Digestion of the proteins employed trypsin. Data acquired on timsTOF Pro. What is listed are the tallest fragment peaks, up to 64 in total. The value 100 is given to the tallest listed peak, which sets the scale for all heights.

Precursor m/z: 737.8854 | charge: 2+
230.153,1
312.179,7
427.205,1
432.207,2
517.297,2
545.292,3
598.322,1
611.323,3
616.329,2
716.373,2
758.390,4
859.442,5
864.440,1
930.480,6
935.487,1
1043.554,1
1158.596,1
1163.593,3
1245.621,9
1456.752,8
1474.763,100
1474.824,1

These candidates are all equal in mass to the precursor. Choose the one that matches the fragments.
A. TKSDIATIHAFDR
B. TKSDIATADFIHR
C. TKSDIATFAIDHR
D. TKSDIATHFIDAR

Answer: C
The matched b and y ions number 10 for A, 12 for B, 16 for C and 10 for D.

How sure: almost certain, 99%
Peak labels: 1474.76 = prec; 1245.62 = y11; 312.18 = y2; 930.48 = y8; 859.44 = y7; 758.39 = y6; 1163.59 = b11; 545.29 = b5; 611.32 = y5; 616.33 = b6; 432.21 = b4; 517.30 = a5; 1158.60 = y10; 1043.55 = y9; 864.44 = b8; 427.21 = y3; 230.15 = b2; 598.32 = b6-H2O; 935.49 = b9